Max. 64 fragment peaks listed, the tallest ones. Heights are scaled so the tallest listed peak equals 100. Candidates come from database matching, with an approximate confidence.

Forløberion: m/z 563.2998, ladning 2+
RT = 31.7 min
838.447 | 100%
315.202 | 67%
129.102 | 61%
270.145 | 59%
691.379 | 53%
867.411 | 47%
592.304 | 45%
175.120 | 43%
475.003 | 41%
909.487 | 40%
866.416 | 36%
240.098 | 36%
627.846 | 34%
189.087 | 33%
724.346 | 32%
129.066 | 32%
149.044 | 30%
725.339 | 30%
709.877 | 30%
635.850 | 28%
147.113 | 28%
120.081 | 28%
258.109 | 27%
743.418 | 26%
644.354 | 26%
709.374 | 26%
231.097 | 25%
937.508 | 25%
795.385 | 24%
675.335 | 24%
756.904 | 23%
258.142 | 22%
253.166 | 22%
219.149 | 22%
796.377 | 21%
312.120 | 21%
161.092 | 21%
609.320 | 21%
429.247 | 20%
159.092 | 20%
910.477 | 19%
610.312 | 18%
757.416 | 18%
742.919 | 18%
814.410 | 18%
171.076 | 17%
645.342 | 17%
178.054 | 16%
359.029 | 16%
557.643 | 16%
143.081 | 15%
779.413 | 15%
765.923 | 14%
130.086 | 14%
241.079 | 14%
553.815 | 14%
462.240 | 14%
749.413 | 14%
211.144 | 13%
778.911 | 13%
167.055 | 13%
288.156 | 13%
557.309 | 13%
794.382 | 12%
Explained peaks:
147.113 y1 +K
315.202 y3 +PA
429.247 y4 +N
592.304 y5 +Y
691.379 y6 +V
838.447 y7 +F
937.508 y8 +V
189.087 b2 +ST
288.156 b3 +V
129.102 y1-H2O
130.086 y1-NH3
171.076 b2-H2O
270.145 b3-H2O
794.382 b7-NH3
161.092 a2
120.081 immonium F
Top candidate: STVFVYNPAK
Confidence: 99%
Mods: none; Matched intensity: 35%; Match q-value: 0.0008

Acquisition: The proteins were cleaved with trypsin. The peptide ions were fragmented by HCD; the mass spectrometer was LTQ Orbitrap Elite.